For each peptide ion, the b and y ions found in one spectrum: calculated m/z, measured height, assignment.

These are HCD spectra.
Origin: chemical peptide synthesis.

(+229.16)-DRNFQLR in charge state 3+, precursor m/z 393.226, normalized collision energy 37
175.119 100 y1
251.153 28 b2(2+)
282.169 2 y4(2+)
288.203 52 y2
308.174 21 b3(2+)
345.197 36 b1
381.708 24 b4(2+)
416.262 45 y3
417.241 32 y6(2+)
445.738 39 b5(2+)
501.298 5 b2
502.280 13 b6(2+)
563.330 34 y4
615.341 2 b3
677.373 25 y5
762.410 5 b4
890.468 4 b5

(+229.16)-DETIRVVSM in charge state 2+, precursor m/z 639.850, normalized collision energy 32
150.058 25 y1
237.090 71 y2
345.197 75 b1
422.740 100 b5(2+)
472.274 31 b6(2+)
474.240 54 b2
521.808 49 b7(2+)
565.324 66 b8(2+)
575.287 84 b3
688.371 51 b4
805.460 51 y7
934.503 95 y8

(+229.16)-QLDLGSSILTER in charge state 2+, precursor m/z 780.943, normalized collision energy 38
175.119 97 y1
304.162 10 y2
358.229 97 b1
405.209 11 y3
471.313 26 b2
518.293 9 y4
586.340 100 b3
602.333 1 y11(2+)
631.377 5 y5
699.424 15 b4
718.409 5 y6
756.445 13 b5
805.441 5 y7
843.477 11 b6
862.463 21 y8
930.509 27 b7
975.547 63 y9
1043.593 14 b8
1090.574 19 y10
1156.677 8 b9
1203.658 22 y11
1257.725 3 b10
1386.768 8 b11

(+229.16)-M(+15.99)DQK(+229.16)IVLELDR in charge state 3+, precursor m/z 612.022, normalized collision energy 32
175.119 98 y1
377.206 3 b1
403.230 23 y3
489.278 8 b4(2+)
492.233 25 b2
532.273 2 y4
545.820 12 b5(2+)
595.354 19 b6(2+)
607.887 7 y8(2+)
645.357 10 y5
651.896 12 b7(2+)
671.916 100 y9(2+)
716.418 31 b8(2+)
729.430 21 y10(2+)
744.425 9 y6
772.960 5 b9(2+)
830.473 69 b10(2+)
857.509 6 y7

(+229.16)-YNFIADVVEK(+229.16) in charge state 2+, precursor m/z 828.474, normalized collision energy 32
376.276 75 y1
393.234 45 b1
505.318 46 y2
507.276 42 b2
604.387 38 y3
654.345 65 b3
703.455 80 y4
767.429 60 b4
818.482 39 y5
838.466 29 b5
889.519 72 y6
953.493 100 b6
1002.603 37 y7
1052.561 41 b7
1149.672 24 y8
1151.630 31 b8
1263.715 36 y9
1280.672 28 b9

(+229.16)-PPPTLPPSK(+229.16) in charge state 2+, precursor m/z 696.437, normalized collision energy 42
327.223 9 b1
329.210 3 y4(2+)
376.276 15 y1
424.276 2 b2
463.308 6 y2
533.329 2 y8(2+)
560.361 25 y3
622.376 13 b4
657.413 100 y4
735.460 11 b5
770.497 5 y5
871.545 2 y6
968.598 5 y7
1065.651 7 y8

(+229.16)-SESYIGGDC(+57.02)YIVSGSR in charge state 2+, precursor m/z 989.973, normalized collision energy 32
175.119 33 y1
262.151 6 y2
317.202 39 b1
319.172 7 y3
406.204 28 y4
446.245 52 b2
505.273 26 y5
533.277 36 b3
618.357 8 y6
696.340 77 b4
781.420 20 y7
809.424 62 b5
866.446 24 b6
923.467 12 b7
941.451 100 y8
1038.494 73 b8
1056.478 8 y9
1113.499 14 y10
1170.521 91 y11
1198.525 16 b9
1283.605 36 y12
1361.588 28 b10
1446.668 22 y13
1474.672 21 b11
1533.700 34 y14
1573.741 12 b12
1804.826 7 b15

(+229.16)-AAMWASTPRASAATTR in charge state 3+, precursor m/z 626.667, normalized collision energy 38
175.119 100 y1
276.167 7 y2
301.207 39 b1
372.244 55 b2
448.251 10 y4
465.759 10 y9(2+)
503.285 92 b3
519.289 9 y5
595.318 6 y12(2+)
606.321 20 y6
677.358 32 y7
680.356 8 b11(2+)
688.357 7 y13(2+)
689.364 49 b4
715.874 9 b12(2+)
751.393 13 b13(2+)
760.401 33 b5
789.396 6 y15(2+)
847.433 14 b6
852.440 15 b15(2+)
948.481 8 b7
1359.704 7 b11

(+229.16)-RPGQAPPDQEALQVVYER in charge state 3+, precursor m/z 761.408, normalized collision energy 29
175.119 13 y1
370.224 11 b5(2+)
418.751 5 b6(2+)
524.790 100 b8(2+)
566.293 7 y4
588.820 11 b9(2+)
653.341 21 b10(2+)
665.362 5 y5
688.860 16 b11(2+)
723.865 4 y12(2+)
739.441 16 b5
745.402 18 b12(2+)
772.391 31 y13(2+)
793.420 11 y6
809.431 25 b13(2+)
858.965 6 b14(2+)
906.504 5 y7
908.499 5 b15(2+)
977.541 11 y8
1054.552 6 b17(2+)
1106.584 4 y9
1234.643 32 y10
1446.722 5 y12

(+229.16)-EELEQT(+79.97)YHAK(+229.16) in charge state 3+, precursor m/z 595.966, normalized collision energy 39
292.690 40 y3(2+)
359.213 7 b1
374.221 4 y4(2+)
376.276 45 y1
447.313 100 y2
488.255 29 b2
584.372 42 y3
601.339 32 b3
730.382 44 b4
747.435 10 y4
858.441 15 b5

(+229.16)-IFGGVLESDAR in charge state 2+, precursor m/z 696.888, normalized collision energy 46
175.119 39 y1
246.156 100 y2
343.254 22 b1
361.183 8 y3
448.215 6 y4
490.323 8 b2
547.344 8 b3
577.258 2 y5
604.366 30 b4
690.342 2 y6
703.434 20 b5
816.518 4 b6
846.432 1 y8
903.453 3 y9
945.561 1 b7
1050.521 5 y10

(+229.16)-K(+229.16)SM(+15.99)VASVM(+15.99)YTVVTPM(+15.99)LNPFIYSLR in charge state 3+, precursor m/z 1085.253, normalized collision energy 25
175.119 2 y1
288.203 1 y2
375.235 4 y3
496.304 2 b5(2+)
538.298 10 y4
539.820 1 b6(2+)
587.428 1 b1
589.354 8 b7(2+)
651.382 2 y5
662.872 16 b8(2+)
683.863 35 y11(2+)
734.387 16 y12(2+)
744.404 15 b9(2+)
783.921 3 y13(2+)
794.928 36 b10(2+)
798.451 1 y6
833.455 1 y14(2+)
844.462 65 b11(2+)
893.996 86 b12(2+)
895.504 18 y7
944.520 100 b13(2+)
991.601 2 b5
1009.547 10 y8
1066.564 4 b15(2+)
1078.633 2 b6
1122.631 3 y9
1123.106 4 b16(2+)
1177.702 3 b7
1180.127 9 b17(2+)
1269.666 2 y10
1324.737 2 b8
1358.730 2 b20(2+)
1366.719 71 y11
1467.766 29 y12
1566.835 18 y13
1588.848 2 b10
1665.903 4 y14
1687.916 3 b11
1766.951 2 y15
1888.032 3 b13

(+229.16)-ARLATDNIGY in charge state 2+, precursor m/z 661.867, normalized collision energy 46
182.081 24 y1
239.103 9 y2
301.207 7 b1
371.742 3 b5(2+)
429.256 100 b6(2+)
457.308 8 b2
486.277 14 b7(2+)
570.393 3 b3
641.430 2 b4
742.477 6 b5
857.504 59 b6
971.547 25 b7

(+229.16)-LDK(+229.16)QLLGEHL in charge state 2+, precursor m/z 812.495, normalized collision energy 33
269.161 49 y2
343.254 10 b1
398.203 7 y3
455.225 20 y4
458.281 27 b2
528.845 18 b5(2+)
568.309 11 y5
583.858 7 y8(2+)
585.387 27 b6(2+)
613.897 14 b7(2+)
641.372 5 y9(2+)
678.419 85 b8(2+)
746.948 100 b9(2+)
815.539 4 b3
943.598 11 b4
1056.682 12 b5
1166.709 15 y8
1169.766 18 b6
1226.787 6 b7
1281.736 5 y9
1355.830 23 b8